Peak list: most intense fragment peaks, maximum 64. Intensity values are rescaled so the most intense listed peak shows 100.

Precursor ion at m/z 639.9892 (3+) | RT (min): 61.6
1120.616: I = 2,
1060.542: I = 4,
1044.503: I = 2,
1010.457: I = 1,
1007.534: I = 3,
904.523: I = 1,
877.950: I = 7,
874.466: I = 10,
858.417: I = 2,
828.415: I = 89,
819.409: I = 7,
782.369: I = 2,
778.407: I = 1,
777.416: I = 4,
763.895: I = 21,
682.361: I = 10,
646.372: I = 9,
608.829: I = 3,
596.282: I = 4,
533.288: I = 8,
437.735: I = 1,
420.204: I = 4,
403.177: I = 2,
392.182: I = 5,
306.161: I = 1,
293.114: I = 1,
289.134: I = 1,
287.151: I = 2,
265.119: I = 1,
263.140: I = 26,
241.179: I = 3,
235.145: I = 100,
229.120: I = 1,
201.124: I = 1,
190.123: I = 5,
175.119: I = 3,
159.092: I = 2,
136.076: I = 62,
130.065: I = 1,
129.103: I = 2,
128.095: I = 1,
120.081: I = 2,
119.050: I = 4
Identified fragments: 175.12 is y1 +R, 306.16 is y2 +M, 420.20 is y3 +N, 533.29 is y4 +L, 646.37 is y5 +L, 777.42 is y6 +M, 874.47 is y7 +P, 437.74 is y7(2+), 1060.54 is y8 +W, 608.83 is y9(2+) +R, 682.36 is y10(2+) +F, 763.90 is y11(2+) +Y, 828.42 is y12(2+) +E, 877.95 is y13(2+) +V, 263.14 is b2 +YV, 392.18 is b3 +E, 858.42 is b6 +YFR, 1044.50 is b7 +W, 289.13 is y2-NH3, 403.18 is y3-NH3, 819.41 is y12-H2O(2+), 235.15 is a2, 201.12 is VE-CO internal, 229.12 is VE internal, 265.12 is EY-CO internal, 293.11 is EY internal, 596.28 is EYFR internal, 120.08 is immonium F, 136.08 is immonium Y, 159.09 is immonium W
Rank 1: YVEYFRWPMLLNMR [99%]
Formula: C91H132N22O20S2
Calculated mass: 1916.9430 Da
Share of listed intensity explained: 94%
Bond coverage: 13 of 13
Observed mass: 1916.946 Da

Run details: In terms of species, the sample is from Homo sapiens. The peptides come from proteins digested with trypsin. Which fragmentation method? HCD.